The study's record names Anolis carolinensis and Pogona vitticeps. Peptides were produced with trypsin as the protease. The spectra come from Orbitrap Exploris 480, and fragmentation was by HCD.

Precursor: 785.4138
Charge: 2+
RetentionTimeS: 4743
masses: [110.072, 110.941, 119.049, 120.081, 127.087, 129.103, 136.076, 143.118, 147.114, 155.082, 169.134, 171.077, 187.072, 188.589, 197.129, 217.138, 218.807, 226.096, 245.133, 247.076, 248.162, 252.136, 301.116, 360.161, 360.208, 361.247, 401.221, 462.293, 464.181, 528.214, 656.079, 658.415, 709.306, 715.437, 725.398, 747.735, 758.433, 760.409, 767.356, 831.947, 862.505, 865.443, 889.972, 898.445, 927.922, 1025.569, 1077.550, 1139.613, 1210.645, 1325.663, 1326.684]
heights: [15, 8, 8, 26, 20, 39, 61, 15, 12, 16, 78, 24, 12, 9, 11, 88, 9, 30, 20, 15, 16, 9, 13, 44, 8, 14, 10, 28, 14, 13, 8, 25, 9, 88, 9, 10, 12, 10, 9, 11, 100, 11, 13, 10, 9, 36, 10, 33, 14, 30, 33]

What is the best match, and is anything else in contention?
#1 IMDANYFGPVTLTK (prob. 90%)

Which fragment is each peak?
ion	m/z
F immonium	120.081
internal GP-CO	127.087
y(1)-H2O	129.103
Y immonium	136.076
y(1)	147.114
internal GP	155.082
internal PV-CO	169.134
internal DA	187.072
internal PV	197.129
a(2)	217.138
b(2)	245.133
internal MD	247.076
y(2)	248.162
internal DAN	301.116
b(3)	360.161
y(3)	361.247
internal FGPV	401.221
y(4)	462.293
internal DANY	464.181
b(5)-NH3	528.214
y(6)	658.415
y(7)	715.437
y(8)	862.505
y(9)	1025.569
y(10)	1139.613
y(11)	1210.645

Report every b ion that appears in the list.
b2 and b3.